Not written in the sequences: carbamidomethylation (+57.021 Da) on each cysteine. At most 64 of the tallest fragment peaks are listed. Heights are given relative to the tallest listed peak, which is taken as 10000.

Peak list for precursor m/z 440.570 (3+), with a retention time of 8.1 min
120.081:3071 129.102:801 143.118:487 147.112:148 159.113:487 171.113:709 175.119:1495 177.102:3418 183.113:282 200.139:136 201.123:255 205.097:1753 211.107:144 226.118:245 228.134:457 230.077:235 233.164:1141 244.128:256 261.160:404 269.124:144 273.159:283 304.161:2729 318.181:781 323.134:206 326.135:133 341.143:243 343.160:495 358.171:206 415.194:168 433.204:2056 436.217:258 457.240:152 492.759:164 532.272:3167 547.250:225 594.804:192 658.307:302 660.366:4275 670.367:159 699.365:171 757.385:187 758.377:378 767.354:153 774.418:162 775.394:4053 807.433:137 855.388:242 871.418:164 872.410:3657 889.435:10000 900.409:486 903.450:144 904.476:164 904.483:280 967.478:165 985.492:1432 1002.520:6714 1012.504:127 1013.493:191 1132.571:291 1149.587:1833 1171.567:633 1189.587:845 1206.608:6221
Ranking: {"IGFLNDKVEER": "almost certain"}
Molecular formula: C58H94N16O19; Matched intensity: 89%; Order taken from the database: none
Fragment ions: 120.081 imm(F), 143.118 a2, 171.113 b2, 175.119 y1, 177.102 int(GF-CO), 200.139 int(LN-CO), 205.097 int(GF), 228.134 int(LN), 230.077 int(ND), 233.164 int(FL-CO), 244.128 int(DK), 261.160 int(FL), 304.161 y2, 318.181 b3, 343.160 int(LND), 358.171 int(NDK), 415.194 y3-H2O, 433.204 y3, 436.217 y7-H2O^2, 457.240 int(NDKV), 492.759 y8-H2O^2, 532.272 y4, 594.804 y10-H2O^2, 660.366 y5, 757.385 y6-H2O, 775.394 y6, 871.418 y7-H2O, 872.410 y7-NH3, 889.435 y7, 985.492 y8-NH3, 1002.520 y8, 1132.571 y9-NH3, 1149.587 y9, 1189.587 y10-NH3, 1206.608 y10

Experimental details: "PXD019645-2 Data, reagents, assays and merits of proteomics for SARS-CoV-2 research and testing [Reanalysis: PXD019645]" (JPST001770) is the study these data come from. The digest was prepared with trypsin. Spectra were acquired on Orbitrap Fusion Lumos.